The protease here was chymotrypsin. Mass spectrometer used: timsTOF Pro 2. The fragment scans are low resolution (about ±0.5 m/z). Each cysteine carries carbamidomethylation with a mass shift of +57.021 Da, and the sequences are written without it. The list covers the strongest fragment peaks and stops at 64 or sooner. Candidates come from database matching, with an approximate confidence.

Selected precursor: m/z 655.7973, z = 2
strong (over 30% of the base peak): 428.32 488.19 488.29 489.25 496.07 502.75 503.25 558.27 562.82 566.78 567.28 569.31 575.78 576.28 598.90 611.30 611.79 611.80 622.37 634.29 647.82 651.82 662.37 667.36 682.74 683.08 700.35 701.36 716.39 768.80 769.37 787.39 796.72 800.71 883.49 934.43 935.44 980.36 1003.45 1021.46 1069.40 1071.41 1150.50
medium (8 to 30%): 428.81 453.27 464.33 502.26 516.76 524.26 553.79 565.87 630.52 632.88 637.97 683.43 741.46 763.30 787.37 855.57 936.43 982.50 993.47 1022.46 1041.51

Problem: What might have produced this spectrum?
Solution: KIPDDMSFSEAA
Conf.: 99%

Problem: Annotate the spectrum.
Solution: 524.26 is y_5+, 611.30 is y_6+, 1069.40 is y_10+, 569.31 is b_5+, 700.35 is b_6+, 787.39 is b_7+, 934.43 is b_8+, 1021.46 is b_9+, 1150.50 is b_10+, 769.37 is b_7-H2O+, 993.47 is a_9+, 1022.46 is b_9+ isotope

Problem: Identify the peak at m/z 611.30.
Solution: Peak m/z 611.30 -> y_6+: the last 6 residues (SFSEAA), charge 1+.

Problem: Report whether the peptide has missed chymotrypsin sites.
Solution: Count: 1. Location: after F8.

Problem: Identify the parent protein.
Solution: Synaptic vesicle membrane protein VAT-1 homolog-like (VAT1L, Q9HCJ6), residues 148 to 159.

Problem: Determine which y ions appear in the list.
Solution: y5, y6 and y10.